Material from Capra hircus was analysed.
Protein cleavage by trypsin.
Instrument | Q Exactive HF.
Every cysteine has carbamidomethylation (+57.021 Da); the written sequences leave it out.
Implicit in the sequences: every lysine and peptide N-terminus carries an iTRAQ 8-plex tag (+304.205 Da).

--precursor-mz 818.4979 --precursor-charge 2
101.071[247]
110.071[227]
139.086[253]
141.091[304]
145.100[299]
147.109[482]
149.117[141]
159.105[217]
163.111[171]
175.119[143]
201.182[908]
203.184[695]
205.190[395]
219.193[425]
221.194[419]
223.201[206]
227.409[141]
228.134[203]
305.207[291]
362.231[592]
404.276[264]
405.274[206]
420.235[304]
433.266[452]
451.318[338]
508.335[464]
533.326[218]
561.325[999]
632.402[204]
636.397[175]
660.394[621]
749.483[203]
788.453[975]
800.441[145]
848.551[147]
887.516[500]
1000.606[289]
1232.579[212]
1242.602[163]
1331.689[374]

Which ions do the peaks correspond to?
y1+ +K = 451.318, y2+ +G = 508.335, y3+ +Q = 636.397, y4+ +L = 749.483, y5+ +V = 848.551, b1+ +G = 362.231, b2+ +A = 433.266, b3+ +Q = 561.325, b4+ +V = 660.394, b5+ +Q = 788.453, b6+ +V = 887.516, b7+ +L = 1000.606, a2+ = 405.274, a3+ = 533.326, a4+ = 632.402, internal QV = 228.134, immonium Q = 101.071

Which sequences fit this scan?
GAQVQVLQGK
P(correct): 99%

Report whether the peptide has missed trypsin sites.
Zero.

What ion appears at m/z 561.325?
m/z 561.325 = b3+; the first 3 residues (GAQ), charge 1+.

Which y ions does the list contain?
y1, y2, y3, y4 and y5.